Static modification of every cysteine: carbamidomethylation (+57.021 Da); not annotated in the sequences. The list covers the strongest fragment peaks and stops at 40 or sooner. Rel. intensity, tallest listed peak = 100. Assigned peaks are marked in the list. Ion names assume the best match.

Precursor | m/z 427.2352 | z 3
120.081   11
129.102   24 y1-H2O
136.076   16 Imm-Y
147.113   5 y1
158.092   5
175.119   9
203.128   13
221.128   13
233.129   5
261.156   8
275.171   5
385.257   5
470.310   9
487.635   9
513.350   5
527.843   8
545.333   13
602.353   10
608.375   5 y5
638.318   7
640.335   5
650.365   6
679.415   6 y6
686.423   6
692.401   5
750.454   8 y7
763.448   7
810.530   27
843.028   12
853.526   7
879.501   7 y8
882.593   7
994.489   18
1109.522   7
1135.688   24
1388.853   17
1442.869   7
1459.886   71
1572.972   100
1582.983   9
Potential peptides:
1) ISAEEAAYKLGK, probability 90%
Molecular formula: C57H94N14O19
Intensity explained: 13%
Bonds covered: 5 of 11
Observed mass: 1278.684 Da
Order taken from the database: I1-E4, Y8-G11

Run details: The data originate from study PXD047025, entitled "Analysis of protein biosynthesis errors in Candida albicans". Organism: Candida albicans. The study develops mass spectrometry and bioinformatics pipelines to detect low-level amino acid misincorporation across the Candida albicans proteome. It compares a wild-type strain with an engineered strain that misincorporates leucine at high levels at CUG codons. Each lysate was split into 8 gel fractions, and the fractions were reinjected using exclusion lists. The sample: strain: T0; genotype: wild type; material: cells; medium: YPD; time: exponential phase (OD 1.0-1.5). Cleaved with trypsin. The experiment used Q Exactive as its mass spectrometer.